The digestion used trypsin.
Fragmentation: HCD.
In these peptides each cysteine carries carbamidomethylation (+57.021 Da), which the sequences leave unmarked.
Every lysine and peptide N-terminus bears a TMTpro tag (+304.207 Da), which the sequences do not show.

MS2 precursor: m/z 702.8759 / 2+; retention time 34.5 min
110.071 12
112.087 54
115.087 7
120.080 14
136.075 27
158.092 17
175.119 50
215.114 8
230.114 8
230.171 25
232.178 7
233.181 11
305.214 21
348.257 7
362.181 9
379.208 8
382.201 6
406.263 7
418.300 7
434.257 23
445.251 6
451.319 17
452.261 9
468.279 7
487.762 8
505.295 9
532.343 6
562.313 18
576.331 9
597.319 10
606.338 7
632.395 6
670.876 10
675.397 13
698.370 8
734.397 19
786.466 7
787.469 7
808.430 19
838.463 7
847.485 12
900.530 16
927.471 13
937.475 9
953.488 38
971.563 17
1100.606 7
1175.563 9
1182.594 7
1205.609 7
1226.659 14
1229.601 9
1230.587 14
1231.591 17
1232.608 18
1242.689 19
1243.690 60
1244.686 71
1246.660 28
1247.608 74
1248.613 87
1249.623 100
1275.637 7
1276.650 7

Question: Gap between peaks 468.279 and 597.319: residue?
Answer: The peaks are 129.040 apart, matching glutamate (E) with residue mass 129.043.

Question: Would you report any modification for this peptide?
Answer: The answer is no.

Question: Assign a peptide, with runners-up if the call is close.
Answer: YETTQVFGR (99%)

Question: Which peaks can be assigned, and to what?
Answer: 175.119 [y1], 379.208 [y3], 606.338 [y5], 808.430 [y7], 937.475 [y8], 468.279 [b1], 597.319 [b2], 698.370 [b3], 927.471 [b5], 158.092 [y1-NH3], 215.114 [y2-NH3], 362.181 [y3-NH3], 112.087 [imm. R-NH3], 120.080 [imm. F], 136.075 [imm. Y], 305.214 [whole tag]

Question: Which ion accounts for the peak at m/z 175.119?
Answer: m/z 175.119 is due to y1, that is, the last residue (R), charge 1+.

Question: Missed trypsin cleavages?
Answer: It has none.